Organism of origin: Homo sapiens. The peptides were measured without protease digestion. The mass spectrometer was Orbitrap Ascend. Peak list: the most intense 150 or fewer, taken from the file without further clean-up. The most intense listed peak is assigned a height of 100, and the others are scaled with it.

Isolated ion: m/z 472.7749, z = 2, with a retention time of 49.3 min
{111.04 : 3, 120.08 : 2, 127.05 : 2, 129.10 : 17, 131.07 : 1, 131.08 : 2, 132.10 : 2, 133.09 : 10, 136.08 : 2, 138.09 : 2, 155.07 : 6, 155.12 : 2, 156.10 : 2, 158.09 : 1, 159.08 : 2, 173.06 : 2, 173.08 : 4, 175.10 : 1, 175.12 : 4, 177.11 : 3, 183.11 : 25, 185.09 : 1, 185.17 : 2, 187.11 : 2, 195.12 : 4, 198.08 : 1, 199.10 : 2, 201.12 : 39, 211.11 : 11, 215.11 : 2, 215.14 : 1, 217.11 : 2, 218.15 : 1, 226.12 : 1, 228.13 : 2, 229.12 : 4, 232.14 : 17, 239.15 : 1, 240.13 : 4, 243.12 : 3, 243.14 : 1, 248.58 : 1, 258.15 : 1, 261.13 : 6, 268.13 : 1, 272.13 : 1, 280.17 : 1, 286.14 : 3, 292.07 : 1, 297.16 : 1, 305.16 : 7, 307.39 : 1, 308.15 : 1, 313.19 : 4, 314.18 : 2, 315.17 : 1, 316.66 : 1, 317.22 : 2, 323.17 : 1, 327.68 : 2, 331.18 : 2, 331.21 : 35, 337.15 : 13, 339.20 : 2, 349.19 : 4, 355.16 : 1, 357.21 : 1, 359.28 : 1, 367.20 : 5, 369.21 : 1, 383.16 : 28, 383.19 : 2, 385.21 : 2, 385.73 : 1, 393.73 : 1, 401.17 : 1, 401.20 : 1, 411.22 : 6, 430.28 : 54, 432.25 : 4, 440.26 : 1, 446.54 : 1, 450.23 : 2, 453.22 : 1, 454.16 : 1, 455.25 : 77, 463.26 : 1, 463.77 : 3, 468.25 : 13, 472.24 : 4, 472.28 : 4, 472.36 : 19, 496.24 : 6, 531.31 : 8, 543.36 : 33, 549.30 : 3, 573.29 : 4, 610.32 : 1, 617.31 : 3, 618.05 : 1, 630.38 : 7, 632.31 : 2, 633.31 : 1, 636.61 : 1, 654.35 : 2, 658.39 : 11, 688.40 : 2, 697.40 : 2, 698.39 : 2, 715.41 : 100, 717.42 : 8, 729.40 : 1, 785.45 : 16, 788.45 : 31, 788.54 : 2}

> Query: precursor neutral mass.
The calculation (m/z − 1.00728) × 2 returns 943.535 Da.

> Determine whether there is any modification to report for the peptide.
The answer is no.

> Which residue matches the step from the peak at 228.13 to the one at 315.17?
The gap amounts to 87.04; the matching residue is serine (S) at residue mass 87.03.

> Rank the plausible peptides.
GVASVVDVAK (confidence 99%)

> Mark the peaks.
a_2 (129.10); y_2-NH3 (201.12); y_2 (218.15); b_3 (228.13); b_4-H2O (297.16); b_4 (315.17); y_3 (317.22); y_8-H2O^2+ (385.73); y_4 (432.25); parent-H2O^2+ (463.77); y_5 (531.31); b_7-H2O (610.32); y_6 (630.38); y_7 (717.42); y_8 (788.45)
Looks chimeric with: EVGDIVVGR/2 at m/z 472.26, with y_1 (175.12); b_2 (229.12); y_2 (232.14); b_3 (286.14); y_3 (331.21); b_4 (401.17); y_4 (430.28); y_5 (543.36); y_6 (658.39); y_7 (715.41)